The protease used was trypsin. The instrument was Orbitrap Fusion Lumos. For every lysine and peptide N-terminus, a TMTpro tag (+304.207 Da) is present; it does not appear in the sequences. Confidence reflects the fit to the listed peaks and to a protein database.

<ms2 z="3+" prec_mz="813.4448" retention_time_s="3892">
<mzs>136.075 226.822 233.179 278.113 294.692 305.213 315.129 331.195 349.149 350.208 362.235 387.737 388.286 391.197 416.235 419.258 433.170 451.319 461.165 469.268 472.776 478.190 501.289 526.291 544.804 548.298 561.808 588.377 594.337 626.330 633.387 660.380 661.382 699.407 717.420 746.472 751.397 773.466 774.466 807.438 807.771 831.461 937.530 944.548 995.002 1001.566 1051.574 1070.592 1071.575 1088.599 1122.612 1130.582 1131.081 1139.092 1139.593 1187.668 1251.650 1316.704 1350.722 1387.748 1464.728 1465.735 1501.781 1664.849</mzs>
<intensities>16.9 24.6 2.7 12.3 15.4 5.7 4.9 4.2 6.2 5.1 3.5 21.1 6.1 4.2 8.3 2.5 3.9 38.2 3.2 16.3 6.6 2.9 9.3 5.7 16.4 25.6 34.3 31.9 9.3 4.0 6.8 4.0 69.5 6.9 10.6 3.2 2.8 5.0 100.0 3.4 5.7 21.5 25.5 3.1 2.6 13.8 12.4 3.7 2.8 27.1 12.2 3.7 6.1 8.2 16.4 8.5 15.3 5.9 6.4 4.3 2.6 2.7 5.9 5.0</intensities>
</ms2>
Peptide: GGEIIYNAEVSGLNEHK
Confidence: secure, 99%
Calculated monoisotopic mass: 2437.3098 Da | Precursor mass error: +1.1 ppm | Share of listed intensity explained: 77% | Cleavages seen: 16 of 16 | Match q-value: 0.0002
Ions assigned:
774.466: b5
661.382: b4
451.319: y1
588.377: y2
1088.599: y7
548.298: b3
937.530: b6
831.461: y4
136.075: imm Y
544.804: y7²⁺
294.692: y2²⁺
1251.650: b9
1001.566: y6
1051.574: b7
278.113: internal-YN
1122.612: b8
717.420: y3
501.289: y6²⁺
594.337: y8²⁺
1187.668: y8
416.235: y4²⁺
699.407: y3-H2O
633.387: a4
472.776: y5²⁺
1350.722: b10
349.149: internal-YNA
1501.781: y11
1316.704: y9
807.771: parent-NH3³⁺
305.213: tag ion
350.208: y3-H2O²⁺
1664.849: y12
315.129: internal-NAE
1387.748: y10
391.197: internal-IYN
1070.592: y7-H2O
362.235: b1
807.438: parent-H2O³⁺
746.472: a5
944.548: y5
478.190: internal-YNAE
1071.575: y7-NH3
751.397: y11²⁺
419.258: b2